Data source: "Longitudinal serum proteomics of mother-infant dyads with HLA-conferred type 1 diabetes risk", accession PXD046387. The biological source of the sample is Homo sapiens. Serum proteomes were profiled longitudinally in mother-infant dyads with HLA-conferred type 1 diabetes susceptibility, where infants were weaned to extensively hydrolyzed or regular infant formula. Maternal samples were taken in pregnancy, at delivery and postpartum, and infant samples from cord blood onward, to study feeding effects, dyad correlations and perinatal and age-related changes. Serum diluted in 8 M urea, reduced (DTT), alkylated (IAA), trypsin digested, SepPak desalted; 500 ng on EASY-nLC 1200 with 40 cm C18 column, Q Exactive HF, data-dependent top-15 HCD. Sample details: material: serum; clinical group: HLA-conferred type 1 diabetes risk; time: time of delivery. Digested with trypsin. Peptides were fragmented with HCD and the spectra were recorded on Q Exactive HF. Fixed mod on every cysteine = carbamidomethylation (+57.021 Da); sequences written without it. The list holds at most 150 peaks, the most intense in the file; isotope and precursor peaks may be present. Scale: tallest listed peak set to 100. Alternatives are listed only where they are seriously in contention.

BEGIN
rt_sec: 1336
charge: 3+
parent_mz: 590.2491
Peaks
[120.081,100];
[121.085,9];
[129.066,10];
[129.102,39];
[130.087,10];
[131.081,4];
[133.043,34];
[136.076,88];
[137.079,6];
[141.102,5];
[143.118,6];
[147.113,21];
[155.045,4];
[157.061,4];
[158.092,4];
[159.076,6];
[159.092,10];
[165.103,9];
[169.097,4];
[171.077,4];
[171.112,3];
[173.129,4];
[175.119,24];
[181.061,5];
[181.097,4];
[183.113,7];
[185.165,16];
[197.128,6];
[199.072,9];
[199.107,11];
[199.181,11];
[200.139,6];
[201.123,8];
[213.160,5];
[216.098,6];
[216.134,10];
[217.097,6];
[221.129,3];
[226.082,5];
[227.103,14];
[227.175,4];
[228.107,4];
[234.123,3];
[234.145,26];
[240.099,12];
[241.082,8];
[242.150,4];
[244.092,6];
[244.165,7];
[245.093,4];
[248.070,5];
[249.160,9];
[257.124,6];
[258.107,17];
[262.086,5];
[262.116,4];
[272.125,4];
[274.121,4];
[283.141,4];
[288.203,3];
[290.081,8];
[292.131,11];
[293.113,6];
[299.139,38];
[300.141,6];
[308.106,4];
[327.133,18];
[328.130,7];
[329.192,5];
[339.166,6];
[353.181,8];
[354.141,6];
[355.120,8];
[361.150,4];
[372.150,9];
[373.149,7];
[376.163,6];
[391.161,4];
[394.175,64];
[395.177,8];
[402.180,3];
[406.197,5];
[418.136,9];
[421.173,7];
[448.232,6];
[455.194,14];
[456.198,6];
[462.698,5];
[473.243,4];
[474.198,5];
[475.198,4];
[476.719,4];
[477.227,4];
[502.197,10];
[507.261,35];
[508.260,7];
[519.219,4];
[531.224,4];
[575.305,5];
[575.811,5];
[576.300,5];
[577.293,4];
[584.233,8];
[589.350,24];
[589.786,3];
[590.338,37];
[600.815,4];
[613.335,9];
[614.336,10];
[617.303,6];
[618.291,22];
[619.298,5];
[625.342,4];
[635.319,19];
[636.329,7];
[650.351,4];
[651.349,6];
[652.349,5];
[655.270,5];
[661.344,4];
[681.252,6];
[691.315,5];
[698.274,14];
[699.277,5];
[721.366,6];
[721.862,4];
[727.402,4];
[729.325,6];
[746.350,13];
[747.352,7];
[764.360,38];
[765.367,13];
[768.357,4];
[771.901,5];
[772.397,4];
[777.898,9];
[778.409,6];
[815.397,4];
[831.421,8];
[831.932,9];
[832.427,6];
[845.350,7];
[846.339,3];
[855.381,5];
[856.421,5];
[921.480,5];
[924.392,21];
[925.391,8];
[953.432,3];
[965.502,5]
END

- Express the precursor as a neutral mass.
  The value is 1767.725 Da, the product of (m/z − 1.00728) and 3.

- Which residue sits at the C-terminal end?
  Lysine, i.e. K.

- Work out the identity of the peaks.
  y1 at 147.11, y2 at 234.15, y3 at 394.18, y4 at 507.26, y5 at 635.32, y6 at 764.36, y7 at 924.39, y7 2+ at 462.70, b2 at 327.13, b3 at 455.19, b4 at 584.23, b5 at 698.27, b6 at 845.35, y1-H2O at 129.10, y1-NH3 at 130.09, y2-H2O at 216.13, y3-H2O at 376.16, y5-H2O at 617.30, y5-NH3 at 618.29, y6-H2O at 746.35, b5-NH3 at 681.25, a2 at 299.14, internal EN-CO at 216.10, internal EN-H2O at 226.08, internal NF-CO at 234.12, internal QE-H2O at 240.10, internal QI at 242.15, internal EN at 244.09, internal CS at 248.07, internal QE at 258.11, internal CE-CO at 262.09, internal NF at 262.12, internal IC at 274.12, internal CE at 290.08, internal YQ at 292.13, internal FC at 308.11, internal QEN-H2O at 354.14, internal QEN at 372.15, internal ENF-H2O at 373.15, internal ENF at 391.16, internal QIC at 402.18, internal CEQ at 418.14, internal YQE at 421.17, internal QENF at 519.22, internal CEQI at 531.22, Imm-F at 120.08, Imm-C(cam) at 133.04, Imm-Y at 136.08, Imm-F iso1 at 121.09, Imm-Y iso1 at 137.08, a2 iso1 at 300.14, y3 iso1 at 395.18, b3 iso1 at 456.20, y4 iso1 at 508.26, y5-NH3 iso1 at 619.30, b5 iso1 at 699.28, y6-H2O iso1 at 747.35, y6 iso1 at 765.37, y7 iso1 at 925.39

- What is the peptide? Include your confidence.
  YYQENFCEQICSK
ID confidence: 0.99

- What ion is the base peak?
  The signal at m/z 120.081 is annotated Imm-F: the immonium ion of phenylalanine.

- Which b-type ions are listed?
  b2, b3, b4, b5 and b6.

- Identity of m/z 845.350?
  Peak m/z 845.350 -> b6: the first 6 residues (YYQENF), charge 1+.